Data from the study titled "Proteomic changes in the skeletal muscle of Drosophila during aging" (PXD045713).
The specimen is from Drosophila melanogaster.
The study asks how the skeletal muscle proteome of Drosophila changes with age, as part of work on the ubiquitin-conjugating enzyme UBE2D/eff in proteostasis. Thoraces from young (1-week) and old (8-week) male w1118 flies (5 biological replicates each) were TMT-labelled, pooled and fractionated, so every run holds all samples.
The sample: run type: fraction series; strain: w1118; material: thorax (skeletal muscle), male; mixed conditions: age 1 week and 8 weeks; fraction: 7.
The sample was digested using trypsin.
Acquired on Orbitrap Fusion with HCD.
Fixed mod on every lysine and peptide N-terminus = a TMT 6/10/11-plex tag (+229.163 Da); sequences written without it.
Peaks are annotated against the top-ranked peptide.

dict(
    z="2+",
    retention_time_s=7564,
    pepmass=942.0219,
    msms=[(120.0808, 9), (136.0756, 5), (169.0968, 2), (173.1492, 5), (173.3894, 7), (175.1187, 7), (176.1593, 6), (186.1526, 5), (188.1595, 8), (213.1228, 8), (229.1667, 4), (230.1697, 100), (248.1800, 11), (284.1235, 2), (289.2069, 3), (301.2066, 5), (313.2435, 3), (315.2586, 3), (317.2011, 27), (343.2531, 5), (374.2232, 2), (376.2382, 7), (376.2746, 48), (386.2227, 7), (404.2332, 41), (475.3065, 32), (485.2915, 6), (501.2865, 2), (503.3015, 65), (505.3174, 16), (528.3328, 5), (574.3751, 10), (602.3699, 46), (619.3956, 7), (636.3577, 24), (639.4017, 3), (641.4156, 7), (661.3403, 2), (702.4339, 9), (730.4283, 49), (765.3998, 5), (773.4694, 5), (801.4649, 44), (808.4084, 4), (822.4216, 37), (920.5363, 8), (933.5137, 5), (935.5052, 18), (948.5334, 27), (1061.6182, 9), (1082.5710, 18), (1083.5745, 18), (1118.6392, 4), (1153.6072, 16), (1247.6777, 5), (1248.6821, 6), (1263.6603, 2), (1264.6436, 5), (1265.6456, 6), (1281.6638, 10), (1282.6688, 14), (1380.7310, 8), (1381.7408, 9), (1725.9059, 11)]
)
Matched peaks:
376.27 → y1
505.32 → y2
636.36 → y3
765.40 → y4
822.42 → y5
935.51 → y6
1082.57 → y7
1153.61 → y8
1281.66 → y9
1380.73 → y10
317.20 → b1
404.23 → b2
503.30 → b3
602.37 → b4
730.43 → b5
801.46 → b6
948.53 → b7
1061.62 → b8
1118.64 → b9
1247.68 → b10
1263.66 → y9-18
1264.64 → y9-17
386.22 → b2-18
485.29 → b3-18
289.21 → a1
376.24 → a2
475.31 → a3
574.38 → a4
702.43 → a5
773.47 → a6
920.54 → a7
933.51 → p-17^2+
120.08 → imm. F
230.17 → whole tag
1083.57 → y7 iso1
1248.68 → b10 iso1
1265.65 → y9-17 iso1
1282.67 → y9 iso1
1381.74 → y10 iso1
Top hit: SSVVQAFLGEMEK (confidence 99%)
Modified residues: only the fixed ones
Elemental formula: C78[13C]8H141N17[15N]2O25S
Calculated mass: 1882.0276 Da
Explained intensity: 86%
Bonds covered: 12 of 12
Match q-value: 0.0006
Measured neutral mass: 1882.029 Da
Order taken from the database: none